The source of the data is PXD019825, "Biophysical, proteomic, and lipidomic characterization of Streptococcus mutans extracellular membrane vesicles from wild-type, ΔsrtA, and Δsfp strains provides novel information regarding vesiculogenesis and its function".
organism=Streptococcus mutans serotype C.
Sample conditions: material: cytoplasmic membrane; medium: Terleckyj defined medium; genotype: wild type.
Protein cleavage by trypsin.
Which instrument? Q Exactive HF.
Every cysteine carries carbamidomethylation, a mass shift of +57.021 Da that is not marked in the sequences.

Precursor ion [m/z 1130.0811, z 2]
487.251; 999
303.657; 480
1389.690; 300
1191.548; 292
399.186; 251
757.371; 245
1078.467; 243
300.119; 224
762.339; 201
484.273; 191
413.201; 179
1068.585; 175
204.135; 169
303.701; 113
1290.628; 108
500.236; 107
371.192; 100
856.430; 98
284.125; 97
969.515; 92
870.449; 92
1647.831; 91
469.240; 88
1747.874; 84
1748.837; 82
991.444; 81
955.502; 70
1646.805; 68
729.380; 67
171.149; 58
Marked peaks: 204.135 (y2+ +GK) | 487.251 (y5+ +PAD) | 762.339 (y8+ +SGM) | 991.444 (y10+ +TQ) | 1078.467 (y11+ +S) | 1191.548 (y12+ +L) | 1290.628 (y13+ +V) | 1389.690 (y14+ +V) | 1646.805 (y17+ +SGI) | 1747.874 (y18+ +T) | 413.201 (b4+) | 757.371 (b8+) | 870.449 (b9+ +I) | 969.515 (b10+ +V) | 1068.585 (b11+ +V) | 469.240 (y5-H2O+) | 300.119 (int. PSD) | 399.186 (int. PSDV)
Peptide: IPSDVTSGIVVLSTQSGMPADGK
Posterior probability: 0.99
Modifications: none | Elemental formula: C96H163N25O35S | Precursor error: +0.5 ppm | Explained intensity: 71% | Protein: Serine protease HtrA (htrA, Q8DRQ6) | Protein positions: 320-342 | Taxon: Streptococcus mutans | Precursor neutral mass: 2258.148 Da | Residues whose order the peaks leave open: I1-D4, S7-G8, T14-Q15, S16-M18, P19-D21, G22-K23